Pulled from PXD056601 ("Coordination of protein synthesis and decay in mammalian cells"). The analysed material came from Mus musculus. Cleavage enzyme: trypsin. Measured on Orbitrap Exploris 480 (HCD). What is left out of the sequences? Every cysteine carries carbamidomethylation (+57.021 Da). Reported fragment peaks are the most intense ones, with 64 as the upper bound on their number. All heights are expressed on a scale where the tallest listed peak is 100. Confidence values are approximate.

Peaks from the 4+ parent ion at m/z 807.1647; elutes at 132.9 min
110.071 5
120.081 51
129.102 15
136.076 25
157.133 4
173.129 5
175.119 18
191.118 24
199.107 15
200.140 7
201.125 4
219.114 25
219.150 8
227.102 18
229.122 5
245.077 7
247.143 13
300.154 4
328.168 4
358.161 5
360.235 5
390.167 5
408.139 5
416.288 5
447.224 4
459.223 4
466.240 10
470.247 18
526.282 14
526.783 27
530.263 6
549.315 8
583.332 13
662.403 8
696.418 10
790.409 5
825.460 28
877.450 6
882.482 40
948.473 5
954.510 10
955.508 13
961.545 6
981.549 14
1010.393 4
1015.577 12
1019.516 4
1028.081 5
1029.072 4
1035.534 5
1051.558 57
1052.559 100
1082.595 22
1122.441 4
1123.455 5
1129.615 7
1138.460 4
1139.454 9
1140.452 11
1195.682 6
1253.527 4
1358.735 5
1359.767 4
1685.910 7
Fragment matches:
- 110.071: imm. H
- 120.081: imm. F
- 136.076: imm. Y
- 175.119: y1
- 191.118: a2
- 219.114: b2
- 300.154: internal-AID
- 328.168: internal-PMV
- 358.161: internal-IDE
- 408.139: internal-DEY
- 447.224: b4
- 470.247: y4
- 583.332: y5
- 696.418: y6
- 825.460: y7
- 882.482: y8
- 981.549: y9
- 1028.081: y19²⁺
- 1082.595: y10
- 1195.682: y11
- 1358.735: y12
- 1685.910: y15
Putative peptide: FAIDEYSDMVAVAKPMVYITVGELIGTHR
Assignment confidence: 0.99
Mods: none
Calculated mass: 3224.6250 Da
Error: +1.5 ppm
Matched intensity: 42%
Bonds covered: 14 of 28
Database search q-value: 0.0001
Neutral mass: 3224.630 Da
Residues whose order the peaks leave open: F1-A2, I3-D4, E5-V10, A11-K14, P15-V17, G26-H28
Probable co-eluting peptide: VFIMDNCEELIPEYLNFIR, charge 3, m/z 805.73; its peaks: b2 247.143, y4 549.315, y5 662.403, y7 954.510, y8 1051.558, b9 1138.460